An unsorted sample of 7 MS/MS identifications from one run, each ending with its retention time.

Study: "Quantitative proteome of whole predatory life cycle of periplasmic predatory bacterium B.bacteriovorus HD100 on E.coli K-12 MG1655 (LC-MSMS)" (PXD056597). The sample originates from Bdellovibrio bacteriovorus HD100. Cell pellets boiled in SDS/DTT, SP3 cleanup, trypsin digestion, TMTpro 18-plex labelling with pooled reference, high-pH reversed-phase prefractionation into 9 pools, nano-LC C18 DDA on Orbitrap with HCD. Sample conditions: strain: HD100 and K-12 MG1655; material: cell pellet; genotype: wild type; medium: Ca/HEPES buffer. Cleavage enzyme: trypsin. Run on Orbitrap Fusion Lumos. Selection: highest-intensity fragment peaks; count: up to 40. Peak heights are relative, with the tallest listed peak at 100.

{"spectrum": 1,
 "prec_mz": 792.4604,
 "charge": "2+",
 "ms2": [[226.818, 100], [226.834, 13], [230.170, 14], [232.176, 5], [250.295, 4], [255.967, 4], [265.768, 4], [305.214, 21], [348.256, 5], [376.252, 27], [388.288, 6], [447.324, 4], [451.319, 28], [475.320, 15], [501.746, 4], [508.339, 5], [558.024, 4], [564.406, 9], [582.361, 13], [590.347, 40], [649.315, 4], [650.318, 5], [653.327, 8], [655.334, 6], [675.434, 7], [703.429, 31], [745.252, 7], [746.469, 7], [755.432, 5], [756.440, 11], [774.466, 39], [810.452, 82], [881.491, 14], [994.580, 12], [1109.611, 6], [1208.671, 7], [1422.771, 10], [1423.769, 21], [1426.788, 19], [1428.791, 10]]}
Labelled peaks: 305.214 -> tag ion; 348.256 -> a1; 376.252 -> b1; 447.324 -> a2; 451.319 -> y1; 475.320 -> b2; 582.361 -> y2; 590.347 -> b3; 675.434 -> a4; 703.429 -> b4; 746.469 -> a5; 774.466 -> b5; 810.452 -> y4; 881.491 -> y5; 994.580 -> y6; 1109.611 -> y7; 1208.671 -> y8
First choice: (tmtpro)-AVDLAPMMK(tmtpro)
Posterior probability: 99%
RT (min): 74.8

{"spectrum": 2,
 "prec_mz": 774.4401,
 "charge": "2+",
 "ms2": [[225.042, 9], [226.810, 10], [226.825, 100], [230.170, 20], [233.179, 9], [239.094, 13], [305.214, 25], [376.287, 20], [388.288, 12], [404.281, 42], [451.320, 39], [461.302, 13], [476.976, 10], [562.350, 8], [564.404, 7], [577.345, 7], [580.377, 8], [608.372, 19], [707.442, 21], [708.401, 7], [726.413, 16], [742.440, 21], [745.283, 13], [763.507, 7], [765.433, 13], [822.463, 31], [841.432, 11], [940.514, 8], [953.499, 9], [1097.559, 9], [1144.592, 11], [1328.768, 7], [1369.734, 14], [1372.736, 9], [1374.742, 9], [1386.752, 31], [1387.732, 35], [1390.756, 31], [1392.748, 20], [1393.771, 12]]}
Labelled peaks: 305.214 -> tag ion; 376.287 -> a1; 404.281 -> b1; 451.320 -> y1; 461.302 -> b2; 562.350 -> y2-NH3; 580.377 -> a3; 608.372 -> b3; 707.442 -> b4; 708.401 -> y3-H2O; 726.413 -> y3; 742.440 -> prec-CH4SO++; 765.433 -> prec-H2O++; 822.463 -> b5; 841.432 -> y4; 940.514 -> y5; 1097.559 -> b7; 1144.592 -> y7
First choice: (tmtpro)-VGFVDM(ox)QK(tmtpro)
Posterior probability: 99%
RT (min): 68.5

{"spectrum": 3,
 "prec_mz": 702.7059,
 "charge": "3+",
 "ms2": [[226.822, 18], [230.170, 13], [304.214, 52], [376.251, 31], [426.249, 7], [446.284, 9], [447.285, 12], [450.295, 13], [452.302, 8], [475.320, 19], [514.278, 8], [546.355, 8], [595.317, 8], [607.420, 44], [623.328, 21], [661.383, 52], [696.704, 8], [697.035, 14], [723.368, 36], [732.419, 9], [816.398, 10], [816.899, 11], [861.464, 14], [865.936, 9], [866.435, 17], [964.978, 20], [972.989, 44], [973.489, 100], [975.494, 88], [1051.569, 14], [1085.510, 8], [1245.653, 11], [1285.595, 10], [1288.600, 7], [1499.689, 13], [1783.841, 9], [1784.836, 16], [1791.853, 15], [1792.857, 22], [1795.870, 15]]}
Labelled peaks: 304.214 -> y2++; 376.251 -> b1; 426.249 -> y4++; 475.320 -> b2; 546.355 -> b3; 607.420 -> y2; 623.328 -> y8++; 661.383 -> b4; 696.704 -> prec-H2O+++; 697.035 -> prec-NH3+++; 723.368 -> y10++; 732.419 -> b5; 816.398 -> y12++; 816.899 -> y12++ isotope; 861.464 -> b6; 865.936 -> y13++; 866.435 -> y13++ isotope; 1051.569 -> y6; 1245.653 -> y8; 1499.689 -> b12
First choice: (tmtpro)-AVADAEGHAEEDK(tmtpro)R
Posterior probability: 99%
RT (min): 37.1

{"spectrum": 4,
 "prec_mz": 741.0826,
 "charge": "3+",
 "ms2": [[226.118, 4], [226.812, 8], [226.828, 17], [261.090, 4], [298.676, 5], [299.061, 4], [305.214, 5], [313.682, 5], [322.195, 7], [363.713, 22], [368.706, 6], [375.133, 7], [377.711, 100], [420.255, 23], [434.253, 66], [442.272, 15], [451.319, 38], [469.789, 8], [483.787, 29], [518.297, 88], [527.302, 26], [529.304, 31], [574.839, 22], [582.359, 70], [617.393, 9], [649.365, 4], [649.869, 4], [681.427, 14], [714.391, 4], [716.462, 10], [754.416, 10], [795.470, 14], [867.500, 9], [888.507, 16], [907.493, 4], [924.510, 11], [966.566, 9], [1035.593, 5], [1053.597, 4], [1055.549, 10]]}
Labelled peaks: 226.118 -> internal-PQ; 261.090 -> internal-ME; 305.214 -> tag ion; 313.682 -> b3++; 368.706 -> b4-H2O++; 375.133 -> internal-MEN; 377.711 -> b4++; 434.253 -> b5++; 442.272 -> b1; 451.319 -> y1; 483.787 -> b6++; 518.297 -> b7-H2O++; 527.302 -> b7++; 529.304 -> b2; 574.839 -> b8-H2O++; 582.359 -> y2; 649.365 -> b9++; 649.869 -> b9++ isotope; 681.427 -> y3; 754.416 -> b4; 795.470 -> y4; 867.500 -> b5; 907.493 -> y5-NH3; 924.510 -> y5; 966.566 -> b6; 1035.593 -> b7-H2O; 1053.597 -> b7; 1055.549 -> y6
First choice: (tmtpro)-HSPQLVSIMENVMK(tmtpro)
Posterior probability: 99%
RT (min): 83.5

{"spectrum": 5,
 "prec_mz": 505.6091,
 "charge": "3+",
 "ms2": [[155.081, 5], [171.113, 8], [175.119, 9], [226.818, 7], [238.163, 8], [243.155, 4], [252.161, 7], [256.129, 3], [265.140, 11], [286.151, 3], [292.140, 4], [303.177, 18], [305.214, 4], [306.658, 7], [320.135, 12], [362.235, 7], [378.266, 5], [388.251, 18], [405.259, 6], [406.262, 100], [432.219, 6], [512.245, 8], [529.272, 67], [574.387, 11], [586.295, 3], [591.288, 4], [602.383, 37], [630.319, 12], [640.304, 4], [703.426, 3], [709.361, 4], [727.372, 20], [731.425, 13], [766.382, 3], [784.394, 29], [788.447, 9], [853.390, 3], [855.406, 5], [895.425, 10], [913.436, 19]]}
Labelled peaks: 155.081 -> internal-GP; 175.119 -> y1; 256.129 -> internal-GPT; 265.140 -> y4++; 286.151 -> y2-NH3; 303.177 -> y2; 305.214 -> tag ion; 306.658 -> y5-H2O++; 378.266 -> a1; 406.262 -> b1; 432.219 -> y3; 512.245 -> y4-NH3; 529.272 -> y4; 574.387 -> a3; 602.383 -> b3; 630.319 -> y5; 703.426 -> a4; 709.361 -> y6-H2O; 727.372 -> y6; 731.425 -> b4; 766.382 -> y7-H2O; 784.394 -> y7; 788.447 -> b5; 895.425 -> y8-H2O; 913.436 -> y8
First choice: (tmtpro)-TPVEGPTPEQR
Posterior probability: 99%
RT (min): 38.2

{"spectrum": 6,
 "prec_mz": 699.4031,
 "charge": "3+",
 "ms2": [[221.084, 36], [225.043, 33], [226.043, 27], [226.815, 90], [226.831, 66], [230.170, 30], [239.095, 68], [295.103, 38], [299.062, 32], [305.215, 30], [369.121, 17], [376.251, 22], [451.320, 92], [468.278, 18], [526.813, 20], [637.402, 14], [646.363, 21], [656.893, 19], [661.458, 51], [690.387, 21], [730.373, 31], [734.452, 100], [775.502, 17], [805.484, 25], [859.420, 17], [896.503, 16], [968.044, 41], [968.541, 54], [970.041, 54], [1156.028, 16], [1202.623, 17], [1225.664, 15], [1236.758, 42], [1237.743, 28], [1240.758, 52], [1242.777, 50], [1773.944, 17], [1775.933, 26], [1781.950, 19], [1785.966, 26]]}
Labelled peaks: 305.215 -> tag ion; 451.320 -> y1; 468.278 -> b1; 637.402 -> y2; 646.363 -> b5++; 730.373 -> b3; 734.452 -> y3; 805.484 -> y4; 859.420 -> b4
First choice: (tmtpro)-YFDEK(tmtpro)APWK(tmtpro)
Posterior probability: 99%
RT (min): 70.7

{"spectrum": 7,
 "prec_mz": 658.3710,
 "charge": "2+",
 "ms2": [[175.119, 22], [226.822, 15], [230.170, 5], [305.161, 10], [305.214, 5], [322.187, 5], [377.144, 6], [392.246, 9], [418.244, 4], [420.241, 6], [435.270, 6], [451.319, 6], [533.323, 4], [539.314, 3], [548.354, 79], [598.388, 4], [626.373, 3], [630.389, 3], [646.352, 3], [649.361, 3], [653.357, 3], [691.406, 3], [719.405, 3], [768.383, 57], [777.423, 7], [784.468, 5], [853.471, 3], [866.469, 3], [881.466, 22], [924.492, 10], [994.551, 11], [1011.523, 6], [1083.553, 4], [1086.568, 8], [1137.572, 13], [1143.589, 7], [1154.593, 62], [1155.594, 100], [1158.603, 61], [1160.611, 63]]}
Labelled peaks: 175.119 -> y1; 305.161 -> y2-NH3; 305.214 -> tag ion; 322.187 -> y2; 377.144 -> internal-FGGD; 392.246 -> b1; 418.244 -> y3-NH3; 435.270 -> y3; 539.314 -> b2; 548.354 -> y4; 646.352 -> y5-NH3; 649.361 -> prec-H2O++; 653.357 -> b4; 768.383 -> b5; 777.423 -> y7; 853.471 -> a6; 881.466 -> b6; 924.492 -> y8; 994.551 -> b7
First choice: (tmtpro)-SFGGDILFR
Posterior probability: 99%
RT (min): 77.3